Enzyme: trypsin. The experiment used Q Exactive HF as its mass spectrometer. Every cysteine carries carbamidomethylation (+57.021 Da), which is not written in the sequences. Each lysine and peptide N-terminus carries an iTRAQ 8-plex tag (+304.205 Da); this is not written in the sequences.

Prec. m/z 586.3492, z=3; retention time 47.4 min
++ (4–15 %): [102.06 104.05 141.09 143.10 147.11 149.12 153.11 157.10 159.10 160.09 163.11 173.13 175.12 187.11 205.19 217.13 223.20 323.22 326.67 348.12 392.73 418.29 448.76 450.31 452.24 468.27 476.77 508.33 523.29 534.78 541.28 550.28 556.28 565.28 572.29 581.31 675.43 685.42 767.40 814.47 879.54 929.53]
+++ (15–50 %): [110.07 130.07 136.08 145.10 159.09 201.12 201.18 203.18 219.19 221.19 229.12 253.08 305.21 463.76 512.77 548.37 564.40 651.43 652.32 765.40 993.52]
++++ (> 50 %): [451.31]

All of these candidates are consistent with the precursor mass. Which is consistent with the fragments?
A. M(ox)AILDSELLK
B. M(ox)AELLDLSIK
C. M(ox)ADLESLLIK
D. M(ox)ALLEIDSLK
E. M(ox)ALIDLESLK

M(ox)AELLDLSIK, option B. Count of matched b and y ions: 4 for A, 9 for B, 4 for C, 6 for D and 5 for E.

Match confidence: 99%
Ion assignments: 451.31 y1+, 652.32 b3+, 765.40 b4+, 564.40 y2+, 993.52 b6+, 651.43 y3+, 452.24 b1+, 102.06 imm. E, 104.05 imm. M, 523.29 b2+, 879.54 y5+